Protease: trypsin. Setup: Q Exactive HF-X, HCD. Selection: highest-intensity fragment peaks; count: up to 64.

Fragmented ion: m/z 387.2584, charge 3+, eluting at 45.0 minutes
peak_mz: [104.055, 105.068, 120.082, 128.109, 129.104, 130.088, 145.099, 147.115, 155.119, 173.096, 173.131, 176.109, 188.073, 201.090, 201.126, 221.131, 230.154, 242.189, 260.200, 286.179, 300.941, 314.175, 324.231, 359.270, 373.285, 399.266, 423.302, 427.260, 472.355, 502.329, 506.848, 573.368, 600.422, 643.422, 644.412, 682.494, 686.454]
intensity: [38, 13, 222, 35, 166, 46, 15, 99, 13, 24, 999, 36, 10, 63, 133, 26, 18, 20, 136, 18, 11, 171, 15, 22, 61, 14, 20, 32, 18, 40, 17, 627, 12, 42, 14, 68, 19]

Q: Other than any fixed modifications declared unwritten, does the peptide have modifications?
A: Nope.

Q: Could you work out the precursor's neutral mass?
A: 1158.753 Da, which is the difference m/z − 1.00728 multiplied by 3.

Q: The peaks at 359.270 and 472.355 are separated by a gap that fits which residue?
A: The gap comes to 113.085. The residue that fits is leucine or isoleucine (L/I), residue mass 113.084.

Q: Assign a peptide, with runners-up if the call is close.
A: {"FTTKPIIVLK": "99%"}

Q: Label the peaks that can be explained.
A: 120.08 is imm(F); 129.10 is y1-H2O; 130.09 is y1-NH3; 147.12 is y1; 221.13 is a2; 242.19 is y2-H2O; 260.20 is y2; 359.27 is y3; 472.36 is y4; 506.85 is y9^2+; 682.49 is y6

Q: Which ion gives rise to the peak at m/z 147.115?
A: The peak at m/z 147.115 is y1: the last residue (K), charge 1+.

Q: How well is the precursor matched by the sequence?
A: Compared with the calculated m/z (387.2532), the error amounts to +13.5 ppm.

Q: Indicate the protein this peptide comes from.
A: ADP-dependent (S)-NAD(P)H-hydrate dehydratase (nnrD, A0AB35G0Z7, Leuconostoc gelidum), residues 175 to 184; the same sequence is also encoded elsewhere (other genes: 1).